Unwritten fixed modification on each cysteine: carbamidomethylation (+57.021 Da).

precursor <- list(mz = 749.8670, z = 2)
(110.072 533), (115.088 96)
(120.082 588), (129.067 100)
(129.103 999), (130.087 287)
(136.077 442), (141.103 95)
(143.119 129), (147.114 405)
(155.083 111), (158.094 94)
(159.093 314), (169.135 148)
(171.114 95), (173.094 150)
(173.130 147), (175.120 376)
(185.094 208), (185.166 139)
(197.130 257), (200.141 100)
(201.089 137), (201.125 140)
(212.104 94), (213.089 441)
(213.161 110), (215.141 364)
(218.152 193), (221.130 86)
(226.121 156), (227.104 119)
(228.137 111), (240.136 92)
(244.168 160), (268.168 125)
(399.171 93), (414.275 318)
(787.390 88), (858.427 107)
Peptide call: ELPDWAEDEPVAK, very likely
Mods: none
Chemical formula: C67H99N15O24
Calculated monoisotopic mass: 1497.6987 Da
Precursor mass error: +13.8 ppm
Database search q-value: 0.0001
Taxon: Rattus norvegicus
Order not shown by the fragments: E1-W5, E7-E9, P10-V11
Annotated peaks: {"y1": 147.11, "y2": 218.15, "y4": 414.28, "y7": 787.39, "y8": 858.43, "y1-H2O": 129.10, "y1-NH3": 130.09, "y2-H2O": 200.14, "y2-NH3": 201.13, "a2": 215.14, "int PVA": 268.17, "int PDW": 399.17, "W immonium": 159.09}

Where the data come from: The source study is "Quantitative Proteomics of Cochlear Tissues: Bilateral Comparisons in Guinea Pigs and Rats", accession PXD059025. The study covers Rattus norvegicus and Cavia porcellus. Digestion was done with trypsin. MS/MS on Q Exactive, fragmentation by HCD.